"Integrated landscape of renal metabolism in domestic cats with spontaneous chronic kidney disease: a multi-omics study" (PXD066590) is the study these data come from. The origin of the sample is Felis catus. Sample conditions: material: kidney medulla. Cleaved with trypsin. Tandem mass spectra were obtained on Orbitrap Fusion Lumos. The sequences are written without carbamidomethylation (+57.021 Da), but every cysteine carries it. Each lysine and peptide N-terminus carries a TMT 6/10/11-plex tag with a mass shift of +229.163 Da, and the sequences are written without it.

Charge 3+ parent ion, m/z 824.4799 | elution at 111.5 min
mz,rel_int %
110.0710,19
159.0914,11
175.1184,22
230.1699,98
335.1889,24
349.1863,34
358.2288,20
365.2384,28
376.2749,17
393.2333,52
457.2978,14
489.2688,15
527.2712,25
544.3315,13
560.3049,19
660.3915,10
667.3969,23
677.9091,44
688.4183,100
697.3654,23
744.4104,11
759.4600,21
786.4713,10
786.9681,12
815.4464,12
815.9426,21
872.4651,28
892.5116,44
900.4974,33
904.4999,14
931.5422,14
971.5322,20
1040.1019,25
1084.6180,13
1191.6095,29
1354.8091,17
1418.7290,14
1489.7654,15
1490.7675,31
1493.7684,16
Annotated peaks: 376.2749 -> y1 +K, 688.4183 -> y4 +PSQ, 900.4974 -> y6 +PD, 1354.8091 -> y8 +PK, 677.9091 -> y8^2, 1040.1019 -> y15^2, 393.2333 -> b1 +Y, 660.3915 -> b4 +PVA, 759.4600 -> b5 +V, 931.5422 -> b7 +AT, 786.4713 -> b10^2 +WPK, 892.5116 -> b12^2 +PD, 365.2384 -> a1, 667.3969 -> internal PKPD, 159.0914 -> immonium W, 230.1699 -> whole tag, 786.9681 -> b10^2 isotope
Putative peptide: YPVAVATWPKPDPSQK, 99%
Intensity explained: 55% | Protein: Secreted phosphoprotein 1 (SPP1, A0ABI7YLQ3) | Position in protein: 36-51 | Species: Felis catus | Residues whose order the peaks leave open: P2-A4, A6-T7, P9-K10, P11-D12, P13-Q15